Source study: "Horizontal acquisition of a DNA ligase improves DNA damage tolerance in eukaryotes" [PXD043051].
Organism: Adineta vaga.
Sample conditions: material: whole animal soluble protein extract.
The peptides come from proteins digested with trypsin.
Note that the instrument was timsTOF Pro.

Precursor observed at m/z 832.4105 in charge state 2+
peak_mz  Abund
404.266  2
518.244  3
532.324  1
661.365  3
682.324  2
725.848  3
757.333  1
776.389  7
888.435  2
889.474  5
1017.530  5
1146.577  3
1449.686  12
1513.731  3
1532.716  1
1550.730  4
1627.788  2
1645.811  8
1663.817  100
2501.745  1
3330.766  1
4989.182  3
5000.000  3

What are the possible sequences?
LTSTDEQIDEQTKR
Assignment confidence: 99%
Not ruled out: none

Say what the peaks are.
mz,ion
404.266,y3 +TKR
532.324,y4 +Q
661.365,y5 +E
776.389,y6 +D
889.474,y7 +I
1017.530,y8 +Q
1146.577,y9 +E
1449.686,y12 +STD
1550.730,y13 +T
518.244,b5
888.435,b8 +EQI
1532.716,y13-H2O
757.333,b7-H2O
1663.817,p

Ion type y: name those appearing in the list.
y3, y4, y5, y6, y7, y8, y9, y12 and y13.